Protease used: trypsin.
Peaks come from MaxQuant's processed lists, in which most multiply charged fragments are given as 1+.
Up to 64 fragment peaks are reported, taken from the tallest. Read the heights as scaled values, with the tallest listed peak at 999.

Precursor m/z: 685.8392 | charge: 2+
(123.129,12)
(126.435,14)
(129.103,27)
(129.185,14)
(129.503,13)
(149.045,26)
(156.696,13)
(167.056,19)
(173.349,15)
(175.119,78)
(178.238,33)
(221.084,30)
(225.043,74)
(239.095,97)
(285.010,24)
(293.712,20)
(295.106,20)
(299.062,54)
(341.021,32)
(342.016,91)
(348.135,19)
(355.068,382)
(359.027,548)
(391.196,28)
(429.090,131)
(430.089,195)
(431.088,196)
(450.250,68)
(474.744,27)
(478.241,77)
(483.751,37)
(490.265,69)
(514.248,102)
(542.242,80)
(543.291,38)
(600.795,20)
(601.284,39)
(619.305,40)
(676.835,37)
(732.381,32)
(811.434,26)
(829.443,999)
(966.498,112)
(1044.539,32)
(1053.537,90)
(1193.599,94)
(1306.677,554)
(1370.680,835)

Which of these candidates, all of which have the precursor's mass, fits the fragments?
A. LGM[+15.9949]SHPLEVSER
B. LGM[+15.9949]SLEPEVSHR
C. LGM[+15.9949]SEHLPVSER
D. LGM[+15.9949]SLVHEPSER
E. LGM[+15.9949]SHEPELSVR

Choice A, LGM[+15.9949]SHPLEVSER. Matched fragment ions of the b and y series: 11 for A, 5 for B, 7 for C, 6 for D and 7 for E.

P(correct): 99%
Peak labels:
y1 175.119
y3 391.196
y8-H2O(2+) 474.744
b5-CH4SO 478.241
y8(2+) 483.751
y4 490.265
a5 514.248
b5 542.242
y10(2+) 600.795
y5-H2O 601.284
y5 619.305
prec-H2O(2+) 676.835
y6 732.381
y7-H2O 811.434
y7 829.443
y8 966.498
y9 1053.537
y11-CH4SO 1193.599
prec 1370.680